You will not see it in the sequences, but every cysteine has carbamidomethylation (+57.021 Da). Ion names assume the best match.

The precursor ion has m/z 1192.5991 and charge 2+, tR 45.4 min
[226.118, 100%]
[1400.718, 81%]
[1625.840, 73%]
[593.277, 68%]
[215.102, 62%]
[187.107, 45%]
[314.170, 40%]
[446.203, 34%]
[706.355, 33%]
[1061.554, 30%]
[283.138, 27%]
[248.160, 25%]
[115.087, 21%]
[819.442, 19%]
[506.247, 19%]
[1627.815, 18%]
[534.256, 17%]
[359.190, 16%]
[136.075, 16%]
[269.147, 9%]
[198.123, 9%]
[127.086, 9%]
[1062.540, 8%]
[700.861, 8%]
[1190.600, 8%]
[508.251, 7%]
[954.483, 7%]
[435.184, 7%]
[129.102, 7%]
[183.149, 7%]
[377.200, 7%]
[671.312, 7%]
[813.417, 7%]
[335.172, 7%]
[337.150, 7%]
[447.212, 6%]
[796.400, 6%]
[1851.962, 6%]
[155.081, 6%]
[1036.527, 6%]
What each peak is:
y2: 248.160
y3: 377.200
y4: 506.247
y5: 593.277
y6: 706.355
y7: 819.442
y9: 1061.554
y10: 1190.600
y12: 1400.718
y12^2: 700.861
y14: 1625.840
y14^2: 813.417
y17^2: 954.483
b2: 215.102
b3: 314.170
b5: 534.256
y1-18: 129.102
y3-18: 359.190
a2: 187.107
internal GP-28: 127.086
internal GP: 155.081
internal PQ-28: 198.123
internal PQ: 226.118
internal GPQ: 283.138
internal YGPQ: 446.203
immonium Y: 136.075
Best hit: DVVYGPQPQPLENQLLSEETK 99%
Formula: C105H166N26O37; Theoretical neutral mass: 2383.1907 Da; Cleavages seen: 14 of 20; Taxon: Homo sapiens; Observed mass: 2383.184 Da

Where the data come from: Sample organism: Homo sapiens. Digestion: trypsin. Peptides were fragmented with HCD.